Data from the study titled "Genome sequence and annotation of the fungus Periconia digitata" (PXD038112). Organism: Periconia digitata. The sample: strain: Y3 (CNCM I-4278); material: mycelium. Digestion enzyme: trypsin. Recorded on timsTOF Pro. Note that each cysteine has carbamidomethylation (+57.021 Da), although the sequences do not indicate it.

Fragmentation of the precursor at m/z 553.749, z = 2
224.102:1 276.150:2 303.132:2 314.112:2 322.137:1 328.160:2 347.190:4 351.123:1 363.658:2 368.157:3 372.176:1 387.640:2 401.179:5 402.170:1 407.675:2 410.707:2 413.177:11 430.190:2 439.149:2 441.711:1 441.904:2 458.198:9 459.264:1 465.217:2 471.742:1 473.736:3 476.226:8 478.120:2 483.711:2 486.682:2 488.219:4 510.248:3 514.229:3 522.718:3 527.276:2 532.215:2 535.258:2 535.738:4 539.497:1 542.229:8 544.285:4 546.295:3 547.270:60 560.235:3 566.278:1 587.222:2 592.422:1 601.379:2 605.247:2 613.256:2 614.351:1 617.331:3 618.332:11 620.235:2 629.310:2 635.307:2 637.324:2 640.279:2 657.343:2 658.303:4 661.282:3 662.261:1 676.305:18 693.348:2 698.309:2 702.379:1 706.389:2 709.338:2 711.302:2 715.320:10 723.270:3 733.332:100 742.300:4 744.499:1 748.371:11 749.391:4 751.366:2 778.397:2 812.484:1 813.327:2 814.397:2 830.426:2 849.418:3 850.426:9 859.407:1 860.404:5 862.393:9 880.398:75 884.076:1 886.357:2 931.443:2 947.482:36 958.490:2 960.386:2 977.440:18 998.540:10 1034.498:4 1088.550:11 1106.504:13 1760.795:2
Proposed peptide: EPFGEAEAEK
Est. probability: 0.99
Other candidates: none
Modified residues: none | Molecular formula: C48H71N11O19 | Calculated monoisotopic mass: 1105.4928 Da | Intensity explained: 56% | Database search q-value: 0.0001 | Organism: Periconia digitata | Observed mass: 1105.483 Da | Stretches of unproven order: none
Fragment ions:
276.150,y2
347.190,y3
413.177,b4-H2O
476.226,y4
542.229,b5-H2O
547.270,y5
560.235,b5
613.256,b6-H2O
658.303,y6-H2O
676.305,y6
715.320,y7-H2O
733.332,y7
742.300,b7-H2O
813.327,b8-H2O
862.393,y8-H2O
880.398,y8
960.386,b9
977.440,y9